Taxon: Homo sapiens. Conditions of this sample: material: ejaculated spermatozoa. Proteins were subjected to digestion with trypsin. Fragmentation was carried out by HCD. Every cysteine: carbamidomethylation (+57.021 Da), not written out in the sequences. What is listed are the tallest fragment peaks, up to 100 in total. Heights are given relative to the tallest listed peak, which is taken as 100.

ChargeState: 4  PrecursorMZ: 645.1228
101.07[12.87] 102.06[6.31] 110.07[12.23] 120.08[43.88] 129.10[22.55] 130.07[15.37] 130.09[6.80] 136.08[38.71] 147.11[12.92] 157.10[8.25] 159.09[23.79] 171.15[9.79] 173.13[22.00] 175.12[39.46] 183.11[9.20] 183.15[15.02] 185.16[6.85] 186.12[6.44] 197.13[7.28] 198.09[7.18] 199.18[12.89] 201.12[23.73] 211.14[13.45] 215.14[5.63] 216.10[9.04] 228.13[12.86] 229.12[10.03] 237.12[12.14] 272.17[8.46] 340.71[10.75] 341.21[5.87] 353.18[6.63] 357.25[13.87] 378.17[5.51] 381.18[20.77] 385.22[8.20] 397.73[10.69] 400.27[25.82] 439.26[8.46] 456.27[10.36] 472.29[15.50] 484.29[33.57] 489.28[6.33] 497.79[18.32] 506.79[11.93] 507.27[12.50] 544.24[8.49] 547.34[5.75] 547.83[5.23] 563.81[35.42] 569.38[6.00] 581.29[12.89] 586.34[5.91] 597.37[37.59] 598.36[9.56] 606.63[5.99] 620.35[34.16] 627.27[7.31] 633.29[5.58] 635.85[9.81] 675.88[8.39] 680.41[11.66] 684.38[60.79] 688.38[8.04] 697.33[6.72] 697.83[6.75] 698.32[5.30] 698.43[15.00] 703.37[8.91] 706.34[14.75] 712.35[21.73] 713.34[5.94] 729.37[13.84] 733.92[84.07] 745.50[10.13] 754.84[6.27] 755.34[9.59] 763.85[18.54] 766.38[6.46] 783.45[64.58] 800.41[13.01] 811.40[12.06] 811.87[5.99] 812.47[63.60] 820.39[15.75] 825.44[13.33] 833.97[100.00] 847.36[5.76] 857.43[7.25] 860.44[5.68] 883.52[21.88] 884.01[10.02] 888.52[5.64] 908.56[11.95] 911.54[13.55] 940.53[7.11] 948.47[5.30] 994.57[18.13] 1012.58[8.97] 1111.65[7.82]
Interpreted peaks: 175.12 = y1 +R, 472.29 = y4 +PVT, 729.37 = y6 +PC, 857.43 = y7 +Q, 507.27 = y8++ +R, 563.81 = y9++ +L, 620.35 = y10++ +L, 684.38 = y11++ +Q, 733.92 = y12++ +V, 783.45 = y13++ +V, 833.97 = y14++ +T, 883.52 = y15++ +V, 940.53 = y16++ +N, 385.22 = b3 +RDI, 484.29 = b4 +V, 597.37 = b5 +L, 698.43 = b6 +T, 812.47 = b7 +N, 911.54 = b8 +V, 456.27 = b8++, 1012.58 = b9 +T, 506.79 = b9++, 1111.65 = b10 +V, 228.13 = y4-NH3++, 712.35 = y6-NH3, 675.88 = y11-NH3++, 680.41 = b6-H2O, 340.71 = b6-H2O++, 397.73 = b7-H2O++, 994.57 = b9-H2O, 497.79 = b9-H2O++, 569.38 = a5, 173.13 = internal VT-CO, 183.11 = internal VT-H2O, 197.13 = internal PV, 198.09 = internal TN-H2O, 201.12 = internal VT, 215.14 = internal LT, 216.10 = internal TN, 229.12 = internal DI, 101.07 = immonium Q
Candidate peptides: {"RDIVLTNVTVVQLLRQPCPVTR": "99%"}
Elemental formula: C112H197N35O32S
Explained intensity: 59%
Cleavages seen: 16 of 21
Protein match: Glyceraldehyde-3-phosphate dehydrogenase, testis-specific (GAPDHS, O14556)
Protein positions: 4-25
Organism: Homo sapiens
Precursor neutral mass: 2576.462 Da